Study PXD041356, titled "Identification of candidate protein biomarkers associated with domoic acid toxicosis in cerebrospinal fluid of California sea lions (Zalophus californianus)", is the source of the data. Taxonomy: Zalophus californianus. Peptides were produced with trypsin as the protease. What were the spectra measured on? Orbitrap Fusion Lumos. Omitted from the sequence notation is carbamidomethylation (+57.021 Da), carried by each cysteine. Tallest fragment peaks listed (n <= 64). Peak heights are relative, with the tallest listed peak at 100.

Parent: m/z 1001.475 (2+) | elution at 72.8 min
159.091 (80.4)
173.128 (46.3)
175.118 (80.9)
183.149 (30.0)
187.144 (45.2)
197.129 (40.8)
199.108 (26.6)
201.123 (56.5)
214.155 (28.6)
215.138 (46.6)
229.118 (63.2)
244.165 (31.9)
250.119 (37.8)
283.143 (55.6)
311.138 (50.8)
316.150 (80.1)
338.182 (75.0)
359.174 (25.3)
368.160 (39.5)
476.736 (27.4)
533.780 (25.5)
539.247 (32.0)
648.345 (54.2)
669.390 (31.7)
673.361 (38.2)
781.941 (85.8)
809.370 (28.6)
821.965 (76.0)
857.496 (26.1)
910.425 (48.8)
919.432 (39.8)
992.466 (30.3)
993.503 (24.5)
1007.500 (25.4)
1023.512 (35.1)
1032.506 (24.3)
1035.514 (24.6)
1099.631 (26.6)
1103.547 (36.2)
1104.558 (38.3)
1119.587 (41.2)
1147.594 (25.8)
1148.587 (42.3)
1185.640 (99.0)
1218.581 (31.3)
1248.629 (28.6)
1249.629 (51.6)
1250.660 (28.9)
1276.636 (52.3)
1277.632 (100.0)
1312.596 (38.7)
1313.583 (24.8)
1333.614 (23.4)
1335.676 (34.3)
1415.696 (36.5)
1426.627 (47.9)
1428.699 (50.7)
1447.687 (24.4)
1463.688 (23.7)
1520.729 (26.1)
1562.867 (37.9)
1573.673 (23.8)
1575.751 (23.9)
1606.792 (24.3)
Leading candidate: QLGQELDDAIMDLEQQR
Reliability: 90%
Other possibilities: -
Mods: none
Chemical formula: C82H136N24O32S
Intensity explained: 19%
Cleavages seen: 8 of 16
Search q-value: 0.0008
From protein: Myosin-14 isoform X4 (MYH14, A0A6P9FFZ0)
Residues the ladder does not order: Q1-Q4, E5-L6, M11-D12, L13-Q16
Peak labels: 175.12 is y1, 214.16 is a2, 539.25 is b5-NH3, 673.36 is y5, 919.43 is y7, 992.47 is prec-H2O 2+, 1032.51 is y8, 1103.55 is y9, 1104.56 is y9 isotope, 1218.58 is y10, 1312.60 is b12-NH3, 1333.61 is y11, 1428.70 is y12-H2O, 1575.75 is y13
Looks chimeric with: SLDLFNCEITNLEDYR (2+, m/z 1001.46): 201.12 is b2, 316.15 is b3, 338.18 is y2, 910.43 is y7, 1023.51 is y8, 1426.63 is y11